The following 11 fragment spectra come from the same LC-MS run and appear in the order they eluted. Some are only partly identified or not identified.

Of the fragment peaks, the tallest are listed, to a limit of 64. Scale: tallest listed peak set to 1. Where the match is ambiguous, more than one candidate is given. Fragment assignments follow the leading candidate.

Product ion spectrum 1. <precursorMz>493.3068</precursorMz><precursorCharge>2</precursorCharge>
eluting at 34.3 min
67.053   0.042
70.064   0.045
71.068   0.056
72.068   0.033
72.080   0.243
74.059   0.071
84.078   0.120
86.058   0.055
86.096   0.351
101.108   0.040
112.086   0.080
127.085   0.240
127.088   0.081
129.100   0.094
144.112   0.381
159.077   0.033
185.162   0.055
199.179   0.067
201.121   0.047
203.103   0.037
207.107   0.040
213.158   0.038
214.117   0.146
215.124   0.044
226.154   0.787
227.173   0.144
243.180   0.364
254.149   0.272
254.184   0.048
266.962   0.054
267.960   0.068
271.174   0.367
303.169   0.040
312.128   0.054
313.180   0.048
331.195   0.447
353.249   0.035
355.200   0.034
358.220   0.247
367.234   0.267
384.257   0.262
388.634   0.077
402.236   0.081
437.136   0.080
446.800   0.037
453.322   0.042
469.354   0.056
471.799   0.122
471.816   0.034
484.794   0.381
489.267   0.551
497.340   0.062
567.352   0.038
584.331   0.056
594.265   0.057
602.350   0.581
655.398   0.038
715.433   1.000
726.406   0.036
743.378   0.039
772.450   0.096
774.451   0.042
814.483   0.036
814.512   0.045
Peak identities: 70.064 (Imm-P) | 72.080 (Imm-V) | 86.096 (Imm-L/I) | 101.108 (Imm-K) | 144.112 (a1) | 159.077 (int(SA)) | 185.162 (int(VI-CO)) | 199.179 (int(II-CO)) | 201.121 (int(IS)) | 213.158 (int(VI)) | 227.173 (int(II)) | 243.180 (a2) | 254.149 (b2-NH3) | 271.174 (b2) | 331.195 (y3) | 358.220 (y7 2+) | 367.234 (b3-NH3) | 384.257 (b3) | 402.236 (y4) | 484.794 (prec-NH3 2+) | 489.267 (y5) | 497.340 (b4) | 567.352 (b5-NH3) | 584.331 (y6-H2O) | 602.350 (y6) | 715.433 (y7) | 814.512 (y8)
Best candidate: K(+43.01)VIISAPSK
Assignment confidence: good
Error: +2.3 ppm

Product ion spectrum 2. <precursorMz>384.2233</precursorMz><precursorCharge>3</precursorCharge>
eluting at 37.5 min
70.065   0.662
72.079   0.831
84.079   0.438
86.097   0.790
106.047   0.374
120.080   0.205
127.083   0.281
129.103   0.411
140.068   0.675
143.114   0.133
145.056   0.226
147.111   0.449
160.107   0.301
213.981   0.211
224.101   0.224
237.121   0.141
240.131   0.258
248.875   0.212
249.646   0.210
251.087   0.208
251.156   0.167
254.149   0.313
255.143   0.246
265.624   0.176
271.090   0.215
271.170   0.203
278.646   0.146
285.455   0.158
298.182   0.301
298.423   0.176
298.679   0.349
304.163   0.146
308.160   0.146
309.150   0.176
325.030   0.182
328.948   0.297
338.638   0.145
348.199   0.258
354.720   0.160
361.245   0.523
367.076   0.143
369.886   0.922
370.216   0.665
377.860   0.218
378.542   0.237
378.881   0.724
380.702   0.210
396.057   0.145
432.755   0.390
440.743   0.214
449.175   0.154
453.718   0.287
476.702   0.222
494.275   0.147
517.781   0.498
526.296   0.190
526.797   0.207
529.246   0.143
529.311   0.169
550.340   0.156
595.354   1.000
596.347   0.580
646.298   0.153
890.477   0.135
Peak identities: 70.065 (Imm-P) | 72.079 (Imm-V) | 84.079 (Imm-K-NH3) | 86.097 (Imm-L/I) | 129.103 (y1-H2O) | 147.111 (y1) | 254.149 (b2-NH3) | 298.182 (y5 2+) | 348.199 (int(IPH)) | 354.720 (y6 2+) | 361.245 (y3) | 378.542 (prec-NH3 3+) | 440.743 (y8 2+) | 494.275 (b9-NH3 2+) | 517.781 (y9-NH3 2+) | 526.296 (y9 2+) | 526.797 (y9 2+ isotope) | 595.354 (y5)
Best candidate: VK(+43.01)DGIPHLTK
Assignment confidence: good
Error: -2.2 ppm

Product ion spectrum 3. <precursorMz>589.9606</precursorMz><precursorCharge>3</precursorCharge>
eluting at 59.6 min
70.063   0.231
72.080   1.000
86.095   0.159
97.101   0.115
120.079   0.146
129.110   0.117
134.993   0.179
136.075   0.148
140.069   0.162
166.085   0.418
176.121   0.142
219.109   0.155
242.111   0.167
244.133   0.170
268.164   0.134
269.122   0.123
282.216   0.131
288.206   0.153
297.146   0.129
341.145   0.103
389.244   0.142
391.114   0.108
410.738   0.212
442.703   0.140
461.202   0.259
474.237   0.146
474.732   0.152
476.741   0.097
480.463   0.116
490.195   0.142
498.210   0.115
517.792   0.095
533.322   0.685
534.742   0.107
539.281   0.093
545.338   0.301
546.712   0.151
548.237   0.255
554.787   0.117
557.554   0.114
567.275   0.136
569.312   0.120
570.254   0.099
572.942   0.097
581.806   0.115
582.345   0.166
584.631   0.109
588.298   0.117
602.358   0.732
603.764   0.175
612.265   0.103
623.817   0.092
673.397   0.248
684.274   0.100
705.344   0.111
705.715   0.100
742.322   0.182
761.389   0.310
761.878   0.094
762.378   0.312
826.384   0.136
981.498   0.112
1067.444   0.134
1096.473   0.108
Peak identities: 72.080 (Imm-V) | 86.095 (Imm-L/I) | 120.079 (Imm-F) | 136.075 (Imm-Y) | 288.206 (y2) | 410.738 (y8 2+) | 545.338 (y5) | 548.237 (b9 2+) | 554.787 (y11 2+) | 602.358 (y6) | 603.764 (b11-NH3 2+) | 612.265 (b11 2+) | 673.397 (y7) | 761.389 (y14 2+) | 826.384 (y15-NH3 2+)
Best candidate: VM(+15.99)LYHQGCFAGGTVLR
Assignment confidence: fair

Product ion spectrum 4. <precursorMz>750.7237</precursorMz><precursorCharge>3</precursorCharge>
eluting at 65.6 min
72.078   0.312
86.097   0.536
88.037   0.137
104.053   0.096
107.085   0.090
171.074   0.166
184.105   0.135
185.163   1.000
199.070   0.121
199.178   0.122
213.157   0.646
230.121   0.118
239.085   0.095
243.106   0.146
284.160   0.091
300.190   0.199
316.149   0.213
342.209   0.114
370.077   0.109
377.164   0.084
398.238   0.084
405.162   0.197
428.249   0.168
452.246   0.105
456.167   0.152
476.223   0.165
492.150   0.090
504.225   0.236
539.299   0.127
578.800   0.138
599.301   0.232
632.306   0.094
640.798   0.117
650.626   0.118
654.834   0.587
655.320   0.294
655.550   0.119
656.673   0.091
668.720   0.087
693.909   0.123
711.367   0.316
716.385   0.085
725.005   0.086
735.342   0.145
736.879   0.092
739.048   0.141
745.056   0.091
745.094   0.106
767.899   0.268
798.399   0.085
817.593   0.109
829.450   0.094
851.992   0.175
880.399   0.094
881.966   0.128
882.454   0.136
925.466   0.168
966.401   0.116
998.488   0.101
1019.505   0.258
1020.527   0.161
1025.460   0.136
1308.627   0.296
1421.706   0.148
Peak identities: 72.078 (Imm-V) | 86.097 (Imm-L/I) | 185.163 (a2) | 213.157 (b2) | 300.190 (b3) | 316.149 (int(SEV)) | 405.162 (int(STSE)) | 456.167 (int(PNS(+27.99)E)) | 539.299 (y5) | 599.301 (b6-H2O) | 711.367 (y13 2+) | 716.385 (b7) | 745.056 (prec-NH3 3+) | 767.899 (y14 2+) | 829.450 (b8) | 881.966 (y16 2+) | 925.466 (y17 2+) | 1019.505 (y19 2+) | 1308.627 (y12) | 1421.706 (y13)
Best candidate: LVSTSEVILPNS(+27.99)ENTVGGHLR
Assignment confidence: speculative
Alternative assignments: LVSTSEVILPNSENT(+27.99)VGGHLR, speculative
Same sequence; the site is what is uncertain.

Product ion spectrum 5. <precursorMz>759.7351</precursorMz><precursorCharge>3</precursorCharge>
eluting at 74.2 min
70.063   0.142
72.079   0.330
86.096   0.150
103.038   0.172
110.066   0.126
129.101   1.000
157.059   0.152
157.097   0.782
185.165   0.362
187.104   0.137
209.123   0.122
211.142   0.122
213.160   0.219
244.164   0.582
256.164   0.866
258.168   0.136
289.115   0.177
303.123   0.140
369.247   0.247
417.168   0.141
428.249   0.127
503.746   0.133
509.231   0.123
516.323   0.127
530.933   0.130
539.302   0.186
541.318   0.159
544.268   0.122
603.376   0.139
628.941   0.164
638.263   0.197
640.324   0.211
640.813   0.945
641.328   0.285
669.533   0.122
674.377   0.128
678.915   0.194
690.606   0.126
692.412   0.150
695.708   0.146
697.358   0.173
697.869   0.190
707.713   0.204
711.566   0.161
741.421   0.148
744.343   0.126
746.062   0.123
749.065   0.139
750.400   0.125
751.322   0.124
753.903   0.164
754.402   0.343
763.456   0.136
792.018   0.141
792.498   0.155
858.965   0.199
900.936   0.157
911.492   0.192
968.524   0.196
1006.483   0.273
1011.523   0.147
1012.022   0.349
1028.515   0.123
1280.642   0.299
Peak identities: 70.063 (Imm-P) | 72.079 (Imm-V) | 86.096 (Imm-L/I) | 129.101 (a1) | 157.097 (b1) | 256.164 (b2) | 289.115 (int(SNS)) | 417.168 (int(SNSQ)) | 428.249 (int(SQVI)) | 539.302 (y5) | 544.268 (b5) | 640.813 (y12 2+) | 697.358 (y13 2+) | 753.903 (y14 2+) | 858.965 (y16-NH3 2+) | 1011.523 (y19 2+) | 1012.022 (y19 2+ isotope) | 1280.642 (y12)
Best candidate: (+43.01)-LVSNSQVILPNSENTVGGHLR
Assignment confidence: tentative

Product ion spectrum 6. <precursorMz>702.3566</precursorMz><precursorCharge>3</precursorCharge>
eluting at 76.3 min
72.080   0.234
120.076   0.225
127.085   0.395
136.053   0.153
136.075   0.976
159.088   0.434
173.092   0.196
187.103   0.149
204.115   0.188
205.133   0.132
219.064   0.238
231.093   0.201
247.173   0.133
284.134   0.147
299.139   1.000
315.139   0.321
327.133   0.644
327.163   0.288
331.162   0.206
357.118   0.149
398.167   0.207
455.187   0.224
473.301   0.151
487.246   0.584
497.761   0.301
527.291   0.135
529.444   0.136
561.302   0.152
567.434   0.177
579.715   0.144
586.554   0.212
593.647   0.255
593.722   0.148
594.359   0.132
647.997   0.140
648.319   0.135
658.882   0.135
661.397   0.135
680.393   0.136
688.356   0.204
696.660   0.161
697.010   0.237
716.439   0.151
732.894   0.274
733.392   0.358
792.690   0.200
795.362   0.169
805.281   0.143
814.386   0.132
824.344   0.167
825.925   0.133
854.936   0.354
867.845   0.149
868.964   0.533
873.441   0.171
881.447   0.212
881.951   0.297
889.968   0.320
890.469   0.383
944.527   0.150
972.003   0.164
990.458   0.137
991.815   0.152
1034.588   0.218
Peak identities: no assignments
Best candidate: not identified

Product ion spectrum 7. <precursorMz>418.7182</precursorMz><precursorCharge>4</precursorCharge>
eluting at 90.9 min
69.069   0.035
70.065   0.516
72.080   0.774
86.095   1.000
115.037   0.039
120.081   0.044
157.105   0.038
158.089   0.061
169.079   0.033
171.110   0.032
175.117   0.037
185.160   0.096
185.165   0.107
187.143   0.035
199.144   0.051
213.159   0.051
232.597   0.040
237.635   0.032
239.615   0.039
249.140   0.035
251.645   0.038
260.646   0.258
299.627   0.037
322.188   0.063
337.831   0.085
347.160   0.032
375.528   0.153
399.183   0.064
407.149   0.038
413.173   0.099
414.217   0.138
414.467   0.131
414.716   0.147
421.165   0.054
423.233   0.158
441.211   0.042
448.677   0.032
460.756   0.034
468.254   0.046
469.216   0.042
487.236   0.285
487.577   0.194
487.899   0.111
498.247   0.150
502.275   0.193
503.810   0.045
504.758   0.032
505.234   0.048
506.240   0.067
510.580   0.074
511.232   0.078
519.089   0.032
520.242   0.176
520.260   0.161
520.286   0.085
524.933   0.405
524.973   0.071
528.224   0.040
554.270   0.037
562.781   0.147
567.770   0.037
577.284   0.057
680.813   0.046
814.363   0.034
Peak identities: 70.065 (Imm-P) | 72.080 (Imm-V) | 86.095 (Imm-L/I) | 120.081 (Imm-F) | 175.117 (y1) | 185.165 (a2) | 199.144 (int(VV)) | 213.159 (b2) | 251.645 (y4-H2O 2+) | 260.646 (y4 2+) | 322.188 (y2) | 414.217 (prec-H2O 4+) | 414.467 (prec-H2O 4+ isotope) | 414.716 (prec-H2O 4+ 2nd isotope) | 423.233 (y3) | 502.275 (y4-H2O) | 520.286 (y4) | 680.813 (y11 2+)
Best candidate: VLVVC(+57.02)SELTIPTFR, carrying a calcium ion in place of two protons (+37.947 Da) at an undetermined site
Assignment confidence: tentative

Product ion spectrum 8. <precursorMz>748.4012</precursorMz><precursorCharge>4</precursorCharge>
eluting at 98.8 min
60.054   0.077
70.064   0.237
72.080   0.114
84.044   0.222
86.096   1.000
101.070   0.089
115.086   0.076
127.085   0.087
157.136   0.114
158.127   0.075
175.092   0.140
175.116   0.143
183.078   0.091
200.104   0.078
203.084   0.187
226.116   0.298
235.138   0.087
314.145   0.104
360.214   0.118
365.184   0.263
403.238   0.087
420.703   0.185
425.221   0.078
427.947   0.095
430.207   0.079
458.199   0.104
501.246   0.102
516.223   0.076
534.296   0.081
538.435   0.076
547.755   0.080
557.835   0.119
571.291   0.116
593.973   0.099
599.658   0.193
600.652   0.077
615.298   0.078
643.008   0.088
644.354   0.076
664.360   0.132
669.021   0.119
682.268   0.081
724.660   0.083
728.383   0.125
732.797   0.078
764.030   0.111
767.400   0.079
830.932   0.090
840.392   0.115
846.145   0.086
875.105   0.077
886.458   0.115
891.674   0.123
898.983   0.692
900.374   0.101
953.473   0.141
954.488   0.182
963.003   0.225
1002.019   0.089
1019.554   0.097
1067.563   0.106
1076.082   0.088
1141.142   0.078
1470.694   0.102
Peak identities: 70.064 (Imm-P) | 72.080 (Imm-V) | 84.044 (Imm-Q-NH3) | 86.096 (Imm-L/I) | 101.070 (Imm-Q) | 175.092 (a2) | 175.116 (y1) | 200.104 (int(QA)) | 203.084 (b2) | 226.116 (int(PQ)) | 314.145 (int(QAN)) | 430.207 (b4) | 501.246 (b5) | 599.658 (y15 3+) | 615.298 (b6) | 644.354 (y5) | 664.360 (y11 2+) | 728.383 (y12 2+) | 840.392 (b8) | 886.458 (y7) | 898.983 (y15 2+) | 953.473 (b9) | 954.488 (y16-NH3 2+) | 963.003 (y16 2+) | 1019.554 (y17 2+) | 1067.563 (y18-NH3 2+) | 1076.082 (y18 2+)
Best candidate: AMVQANPQILQPMLQE(+14.02)LGKQNPQLMR
Assignment confidence: tentative
Alternative assignments: AMVQANPQILQPMLQELGK(+14.02)QNPQLMR, speculative
Same sequence; the site is what is uncertain.

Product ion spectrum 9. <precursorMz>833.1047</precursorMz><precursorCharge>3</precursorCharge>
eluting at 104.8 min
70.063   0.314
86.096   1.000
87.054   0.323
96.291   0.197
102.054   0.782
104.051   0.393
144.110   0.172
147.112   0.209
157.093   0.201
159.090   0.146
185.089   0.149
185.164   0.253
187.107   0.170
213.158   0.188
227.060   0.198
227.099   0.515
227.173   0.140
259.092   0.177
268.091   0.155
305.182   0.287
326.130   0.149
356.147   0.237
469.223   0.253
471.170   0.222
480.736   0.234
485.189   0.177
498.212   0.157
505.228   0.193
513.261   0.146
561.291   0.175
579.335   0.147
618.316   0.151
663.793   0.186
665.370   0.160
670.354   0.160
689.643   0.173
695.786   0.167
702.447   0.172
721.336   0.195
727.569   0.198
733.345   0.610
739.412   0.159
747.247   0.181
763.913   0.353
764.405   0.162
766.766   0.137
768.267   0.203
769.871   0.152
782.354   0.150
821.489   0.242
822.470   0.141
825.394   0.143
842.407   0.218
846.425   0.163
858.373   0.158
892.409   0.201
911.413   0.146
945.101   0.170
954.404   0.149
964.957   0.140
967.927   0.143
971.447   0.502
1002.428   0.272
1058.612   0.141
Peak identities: 70.063 (Imm-P) | 86.096 (Imm-L/I) | 87.054 (a1) | 102.054 (Imm-E) | 104.051 (Imm-M) | 469.223 (int(LEPE)) | 485.189 (b5) | 702.447 (y6) | 763.913 (y13 2+) | 842.407 (b8) | 971.447 (b9) | 1058.612 (y9)
Best candidate: NPSADMLLEPEELNLELIKSAK(+43.01)
Assignment confidence: speculative
Alternative assignments: NPSADMLLEPEELNLELIK(+43.01)SAK, speculative
Same sequence; the site is what is uncertain.

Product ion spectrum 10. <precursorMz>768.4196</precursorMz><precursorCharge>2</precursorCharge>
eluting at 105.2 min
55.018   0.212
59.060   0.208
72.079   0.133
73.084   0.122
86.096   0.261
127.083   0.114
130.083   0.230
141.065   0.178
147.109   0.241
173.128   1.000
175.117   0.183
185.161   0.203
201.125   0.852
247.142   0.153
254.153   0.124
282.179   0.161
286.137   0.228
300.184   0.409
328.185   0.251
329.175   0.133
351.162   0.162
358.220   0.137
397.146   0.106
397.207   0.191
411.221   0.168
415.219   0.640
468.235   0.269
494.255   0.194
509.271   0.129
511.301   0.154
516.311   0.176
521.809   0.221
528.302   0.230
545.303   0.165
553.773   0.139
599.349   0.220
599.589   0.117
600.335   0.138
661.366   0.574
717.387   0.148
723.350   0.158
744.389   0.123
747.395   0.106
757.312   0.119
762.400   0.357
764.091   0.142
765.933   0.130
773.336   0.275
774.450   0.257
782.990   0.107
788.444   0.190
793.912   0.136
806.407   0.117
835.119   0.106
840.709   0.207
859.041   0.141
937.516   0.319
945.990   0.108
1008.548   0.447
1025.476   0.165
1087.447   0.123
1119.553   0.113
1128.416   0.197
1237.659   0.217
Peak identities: 72.079 (Imm-V) | 86.096 (Imm-L/I) | 173.128 (a2) | 175.117 (y1) | 201.125 (b2) | 282.179 (b3-H2O) | 328.185 (int(LVD)) | 397.207 (b4-H2O) | 415.219 (b4) | 528.302 (b5) | 599.349 (b6) | 661.366 (y5) | 744.389 (b7-H2O) | 762.400 (b7) | 774.450 (y6) | 937.516 (y7) | 1008.548 (y8)
Best candidate: SLVDIAYIPFIER
Assignment confidence: good
Error: -9.7 ppm

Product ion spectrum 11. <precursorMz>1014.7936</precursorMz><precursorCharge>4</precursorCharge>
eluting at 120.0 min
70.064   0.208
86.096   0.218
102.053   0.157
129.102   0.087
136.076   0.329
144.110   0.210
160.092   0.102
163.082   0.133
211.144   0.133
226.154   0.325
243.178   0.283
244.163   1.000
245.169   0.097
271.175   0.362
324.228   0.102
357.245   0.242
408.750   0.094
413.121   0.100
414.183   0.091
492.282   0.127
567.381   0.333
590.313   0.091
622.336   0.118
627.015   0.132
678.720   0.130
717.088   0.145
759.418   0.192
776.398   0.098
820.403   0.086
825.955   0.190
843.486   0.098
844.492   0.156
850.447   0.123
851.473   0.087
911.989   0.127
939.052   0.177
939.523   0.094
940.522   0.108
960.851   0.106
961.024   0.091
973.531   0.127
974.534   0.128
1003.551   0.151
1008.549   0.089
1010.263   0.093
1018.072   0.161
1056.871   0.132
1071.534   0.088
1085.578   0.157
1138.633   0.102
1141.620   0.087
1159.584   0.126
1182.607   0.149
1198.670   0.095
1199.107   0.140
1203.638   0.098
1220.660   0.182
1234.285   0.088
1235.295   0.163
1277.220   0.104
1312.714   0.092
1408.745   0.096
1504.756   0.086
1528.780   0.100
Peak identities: 70.064 (Imm-P) | 86.096 (Imm-L/I) | 102.053 (Imm-E) | 129.102 (y1-H2O) | 136.076 (Imm-Y) | 144.110 (a1) | 211.144 (int(PL)) | 226.154 (y2-H2O) | 243.178 (a2) | 244.163 (y2) | 271.175 (b2) | 324.228 (int(PIL)) | 357.245 (y3) | 408.750 (b7 2+) | 567.381 (y5) | 678.720 (b18 3+) | 759.418 (b20 3+) | 844.492 (y7) | 851.473 (b22 3+) | 961.024 (b17 2+) | 973.531 (y8) | 974.534 (y8 isotope) | 1008.549 (b18-H2O 2+) | 1010.263 (prec-H2O 4+) | 1071.534 (b27 3+) | 1138.633 (b20 2+) | 1141.620 (y9-H2O) | 1159.584 (y29 3+)
Best candidate: K(+43.01)VPVLVHHDKPLAESQVILEYIDETWENYPILPK
Assignment confidence: speculative

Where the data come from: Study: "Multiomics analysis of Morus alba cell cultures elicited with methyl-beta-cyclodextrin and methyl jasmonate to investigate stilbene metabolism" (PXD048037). The sample was taken from Morus alba. Sample conditions: material: suspension culture cells; extract: total protein, phenol extraction, tryptic digest. Protease for the digest: trypsin. Mass spectrometer: 6550 iFunnel Q-TOF LC/MS. Fragmentation method: CID.